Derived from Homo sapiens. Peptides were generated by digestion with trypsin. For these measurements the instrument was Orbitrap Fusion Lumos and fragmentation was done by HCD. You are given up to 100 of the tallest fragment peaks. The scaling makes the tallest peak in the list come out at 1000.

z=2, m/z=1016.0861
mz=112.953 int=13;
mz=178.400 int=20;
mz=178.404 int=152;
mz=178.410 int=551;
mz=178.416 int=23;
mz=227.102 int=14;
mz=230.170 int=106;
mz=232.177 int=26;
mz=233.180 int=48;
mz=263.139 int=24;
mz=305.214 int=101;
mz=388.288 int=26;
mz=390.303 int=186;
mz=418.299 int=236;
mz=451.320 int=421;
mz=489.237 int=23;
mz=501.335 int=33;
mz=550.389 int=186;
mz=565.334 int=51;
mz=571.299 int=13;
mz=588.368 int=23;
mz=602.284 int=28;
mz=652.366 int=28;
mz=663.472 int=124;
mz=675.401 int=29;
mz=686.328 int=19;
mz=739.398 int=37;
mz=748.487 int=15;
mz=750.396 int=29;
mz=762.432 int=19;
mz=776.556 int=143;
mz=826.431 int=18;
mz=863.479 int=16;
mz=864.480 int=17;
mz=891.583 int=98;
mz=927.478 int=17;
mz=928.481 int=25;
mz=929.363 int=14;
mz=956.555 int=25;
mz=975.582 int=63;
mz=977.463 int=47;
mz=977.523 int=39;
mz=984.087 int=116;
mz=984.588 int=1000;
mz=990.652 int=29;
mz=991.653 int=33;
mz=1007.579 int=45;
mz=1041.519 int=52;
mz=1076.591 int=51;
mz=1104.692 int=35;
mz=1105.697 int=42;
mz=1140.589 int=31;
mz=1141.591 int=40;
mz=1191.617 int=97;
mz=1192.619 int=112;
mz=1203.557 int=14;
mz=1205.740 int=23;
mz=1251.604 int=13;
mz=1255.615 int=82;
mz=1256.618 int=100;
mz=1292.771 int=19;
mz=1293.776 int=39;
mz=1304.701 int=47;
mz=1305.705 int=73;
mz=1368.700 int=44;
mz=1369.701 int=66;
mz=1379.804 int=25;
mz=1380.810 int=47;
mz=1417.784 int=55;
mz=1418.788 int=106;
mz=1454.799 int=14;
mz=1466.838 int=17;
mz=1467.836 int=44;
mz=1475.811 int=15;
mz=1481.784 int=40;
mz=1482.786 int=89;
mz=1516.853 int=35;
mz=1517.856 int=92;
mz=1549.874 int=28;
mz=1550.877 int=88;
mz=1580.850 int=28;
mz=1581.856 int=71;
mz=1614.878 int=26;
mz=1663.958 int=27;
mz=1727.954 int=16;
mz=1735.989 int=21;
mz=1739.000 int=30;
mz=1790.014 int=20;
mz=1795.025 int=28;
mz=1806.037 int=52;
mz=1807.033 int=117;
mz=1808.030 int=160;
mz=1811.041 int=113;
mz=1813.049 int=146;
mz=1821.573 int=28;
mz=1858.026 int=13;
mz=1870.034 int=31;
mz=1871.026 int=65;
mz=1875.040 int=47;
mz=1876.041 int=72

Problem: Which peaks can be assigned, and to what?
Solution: 451.320: y1 +K[TMTpro] | 550.389: y2 +V | 663.472: y3 +L | 776.556: y4 +L | 891.583: y5 +D | 990.652: y6 +V | 1104.692: y7 +N | 1205.740: y8 +T | 1292.771: y9 +S | 1379.804: y10 +S | 1466.838: y11 +S | 418.299: b1 +[TMTpro]-I | 565.334: b2 +M[Oxidation] | 652.366: b3 +S | 739.398: b4 +S | 826.431: b5 +S | 927.478: b6 +T | 1041.519: b7 +N | 1140.589: b8 +V | 1255.615: b9 +D | 1368.700: b10 +L | 1481.784: b11 +L | 1580.850: b12 +V | 1549.874: y12-CH4SO | 501.335: b2-CH4SO | 588.368: b3-CH4SO | 675.401: b4-CH4SO | 762.432: b5-CH4SO | 863.479: b6-CH4SO | 977.523: b7-CH4SO | 1076.591: b8-CH4SO | 1191.617: b9-CH4SO | 1304.701: b10-CH4SO | 1417.784: b11-CH4SO | 1516.853: b12-CH4SO | 390.303: a1 | 984.087: precursor-CH4SO^2 | 1007.579: precursor-NH3^2 | 305.214: whole tag | 864.480: b6-CH4SO iso1 | 991.653: y6 iso1 | 1105.697: y7 iso1 | 1141.591: b8 iso1 | 1192.619: b9-CH4SO iso1 | 1256.618: b9 iso1 | 1305.705: b10-CH4SO iso1 | 1369.701: b10 iso1

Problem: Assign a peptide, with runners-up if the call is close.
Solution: [TMTpro]-IM[Oxidation]SSSTNVDLLVK[TMTpro] - near certain, 99%

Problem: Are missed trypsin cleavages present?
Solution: Zero.

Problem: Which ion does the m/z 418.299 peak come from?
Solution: That peak, m/z 418.299, is b1: the first residue (I), charge 1+.

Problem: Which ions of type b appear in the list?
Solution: b1, b2, b3, b4, b5, b6, b7, b8, b9, b10, b11 and b12.

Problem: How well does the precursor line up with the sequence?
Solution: Calculated m/z 1016.0862 implies an error of -0.1 ppm.